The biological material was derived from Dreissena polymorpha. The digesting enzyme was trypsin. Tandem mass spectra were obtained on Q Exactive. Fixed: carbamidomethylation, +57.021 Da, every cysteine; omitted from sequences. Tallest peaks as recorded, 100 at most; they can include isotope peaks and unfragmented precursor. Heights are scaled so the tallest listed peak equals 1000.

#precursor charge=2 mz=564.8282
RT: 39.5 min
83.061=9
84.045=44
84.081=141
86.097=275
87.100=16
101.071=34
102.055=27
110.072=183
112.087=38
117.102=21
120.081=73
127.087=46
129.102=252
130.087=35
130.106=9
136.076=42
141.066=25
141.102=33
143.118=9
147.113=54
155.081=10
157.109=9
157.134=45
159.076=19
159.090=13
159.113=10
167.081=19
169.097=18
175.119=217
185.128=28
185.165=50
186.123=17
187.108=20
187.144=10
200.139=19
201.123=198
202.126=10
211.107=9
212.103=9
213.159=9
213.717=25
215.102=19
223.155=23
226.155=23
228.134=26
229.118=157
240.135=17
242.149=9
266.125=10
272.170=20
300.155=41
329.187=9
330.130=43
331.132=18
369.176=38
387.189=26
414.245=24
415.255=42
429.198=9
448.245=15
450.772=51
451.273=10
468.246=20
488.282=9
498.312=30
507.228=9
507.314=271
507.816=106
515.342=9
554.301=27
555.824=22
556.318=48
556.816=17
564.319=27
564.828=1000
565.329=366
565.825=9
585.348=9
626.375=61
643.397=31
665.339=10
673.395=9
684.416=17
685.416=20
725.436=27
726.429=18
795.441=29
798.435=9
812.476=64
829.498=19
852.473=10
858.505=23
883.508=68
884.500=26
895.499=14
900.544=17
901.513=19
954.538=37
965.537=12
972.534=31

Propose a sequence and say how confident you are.
DLASVQALRR
How sure: almost certain

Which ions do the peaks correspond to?
imm Q-NH3 at 84.05, imm L/I at 86.10, imm L/I iso1 at 87.10, imm Q at 101.07, imm R-NH3 at 112.09, int AS-H2O at 141.07, y(1)-H2O at 157.11, int LA-CO at 157.13, int AS at 159.08, int SV-CO at 159.11, int SV-H2O at 169.10, y(1) at 175.12, int LA at 185.13, int SV at 187.11, int VQ-CO at 200.14, a(2) at 201.12, a(2) iso1 at 202.13, b(2)-H2O at 211.11, int VQ at 228.13, b(2) at 229.12, b(3) at 300.16, b(4)-H2O at 369.18, b(4) at 387.19, y(7)++ at 415.26, y(8)++ at 450.77, y(8)++ iso1 at 451.27, b(5)-H2O at 468.25, y(4)-NH3 at 498.31, y(9)++ at 507.31, y(9)++ iso1 at 507.82, y(4) at 515.34, p-H2O++ at 555.82, p-NH3++ at 556.32, p-NH3++ iso1 at 556.82, p++ at 564.83, p++ iso1 at 565.33, y(5)-NH3 at 626.38, y(5) at 643.40, y(6)-NH3 at 725.44, b(8) at 798.44, y(7)-NH3 at 812.48, y(7) at 829.50, y(8)-NH3 at 883.51, y(8) at 900.54, b(9) at 954.54